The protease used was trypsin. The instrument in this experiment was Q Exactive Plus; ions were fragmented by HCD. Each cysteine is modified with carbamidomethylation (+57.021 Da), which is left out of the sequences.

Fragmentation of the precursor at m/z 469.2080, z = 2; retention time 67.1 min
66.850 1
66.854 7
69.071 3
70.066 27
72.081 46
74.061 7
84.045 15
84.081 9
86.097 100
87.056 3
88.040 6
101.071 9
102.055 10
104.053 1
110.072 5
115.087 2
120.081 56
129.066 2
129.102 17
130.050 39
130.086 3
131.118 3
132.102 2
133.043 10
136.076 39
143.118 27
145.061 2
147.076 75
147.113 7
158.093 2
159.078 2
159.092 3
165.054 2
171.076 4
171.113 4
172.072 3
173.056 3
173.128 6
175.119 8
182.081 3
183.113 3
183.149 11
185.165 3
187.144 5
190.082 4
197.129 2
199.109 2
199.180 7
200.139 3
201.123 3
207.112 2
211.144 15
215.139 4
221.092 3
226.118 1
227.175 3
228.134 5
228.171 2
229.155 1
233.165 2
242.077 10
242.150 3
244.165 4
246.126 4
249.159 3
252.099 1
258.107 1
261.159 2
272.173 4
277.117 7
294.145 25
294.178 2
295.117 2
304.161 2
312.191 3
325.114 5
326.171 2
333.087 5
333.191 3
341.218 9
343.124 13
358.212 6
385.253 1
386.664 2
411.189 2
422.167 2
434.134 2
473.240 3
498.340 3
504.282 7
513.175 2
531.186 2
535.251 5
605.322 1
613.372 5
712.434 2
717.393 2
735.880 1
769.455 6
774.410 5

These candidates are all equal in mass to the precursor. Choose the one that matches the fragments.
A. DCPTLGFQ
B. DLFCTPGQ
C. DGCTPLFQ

C

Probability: 98%
Peak labels: 70.066 [P immonium], 74.061 [T immonium], 84.045 [Q-NH3 immonium], 86.097 [L/I immonium], 88.040 [a1], 101.071 [Q immonium], 120.081 [F immonium], 129.066 [y1-H2O], 130.050 [y1-NH3], 133.043 [C(cam) immonium], 145.061 [a2], 147.076 [y1], 171.113 [int. TP-CO], 173.056 [b2], 183.149 [int. PL-CO], 199.109 [int. TP], 211.144 [int. PL], 233.165 [int. LF-CO], 261.159 [int. LF], 277.117 [y2-NH3], 294.145 [y2], 312.191 [int. TPL], 333.087 [b3], 358.212 [int. PLF], 434.134 [b4], 504.282 [y4], 513.175 [b5-H2O], 531.186 [b5]